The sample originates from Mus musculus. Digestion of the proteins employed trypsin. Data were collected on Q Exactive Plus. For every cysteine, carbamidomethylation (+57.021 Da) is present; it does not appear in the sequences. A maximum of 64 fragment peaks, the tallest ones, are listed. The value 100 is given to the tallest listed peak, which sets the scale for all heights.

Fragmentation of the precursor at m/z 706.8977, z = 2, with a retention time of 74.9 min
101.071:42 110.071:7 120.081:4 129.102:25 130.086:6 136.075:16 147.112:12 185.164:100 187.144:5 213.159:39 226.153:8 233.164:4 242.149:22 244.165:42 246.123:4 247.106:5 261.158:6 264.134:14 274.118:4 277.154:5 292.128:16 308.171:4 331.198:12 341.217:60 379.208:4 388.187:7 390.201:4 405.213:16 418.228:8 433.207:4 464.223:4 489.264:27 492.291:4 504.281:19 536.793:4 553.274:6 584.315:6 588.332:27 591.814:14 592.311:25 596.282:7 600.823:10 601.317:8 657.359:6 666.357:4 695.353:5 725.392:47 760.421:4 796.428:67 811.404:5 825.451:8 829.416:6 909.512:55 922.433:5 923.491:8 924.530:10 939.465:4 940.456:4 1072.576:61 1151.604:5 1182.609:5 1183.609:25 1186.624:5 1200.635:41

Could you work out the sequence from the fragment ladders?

The uncharged mass of the precursor at m/z 706.8977 (2+) is 1411.781 Da.

Reading from the C-terminal end, the y series starts at water plus a proton (19.018):
y1 147.112: +128.094 = K
y2 244.165: +97.053 = P
y3 331.198: +87.033 = S
y4 418.228: +87.030 = S
y5 489.264: +71.036 = A
y6 588.332: +99.068 = V
y7 725.392: +137.060 = H
y8 796.428: +71.036 = A
y9 909.512: +113.084 = L/I
y10 1072.576: +163.064 = Y
y11 1200.635: +128.059 = Q
The whole peptide (MH+) lies 212.15 above the last y ion, matching a gap that fits L/I + V (order open)

The b series goes from the N-terminus, and its starting value is a proton (1.007):
b2 213.159: +212.152 = a gap that fits L/I + V (order open)
b3 341.217: +128.058 = Q
b4 504.281: +163.064 = Y
b? 924.530: +420.249 = an open gap

These singly charged ions give only part of the sequence: [gap 212.152]QYLAHVASSPK. L stands for leucine or isoleucine, which have the same mass.

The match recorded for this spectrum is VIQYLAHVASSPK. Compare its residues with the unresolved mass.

VI accounts for the 212.152 gap (calc. 212.152).
Peptide mass: 1411.782 Da (calculated).

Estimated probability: 99%
Assignments: {"imm(Q)": 101.071, "imm(H)": 110.071, "y1-H2O": 129.102, "y1-NH3": 130.086, "imm(Y)": 136.075, "y1": 147.112, "a2": 185.164, "b2": 213.159, "y2-H2O": 226.153, "IQ internal": 242.149, "y2": 244.165, "QY-CO internal": 264.134, "YL internal": 277.154, "QY internal": 292.128, "AHV internal": 308.171, "y3": 331.198, "b3": 341.217, "AHVA internal": 379.208, "y8-NH3++": 390.201, "IQY internal": 405.213, "y4": 418.228, "y5": 489.264, "b4": 504.281, "y10++": 536.793, "y6": 588.332, "y11-H2O++": 591.814, "y11-NH3++": 592.311, "y11++": 600.823, "y12++": 657.359, "y7": 725.392, "y8": 796.428, "y9": 909.512, "b8": 924.530, "y10": 1072.576, "y11-NH3": 1183.609, "y11": 1200.635}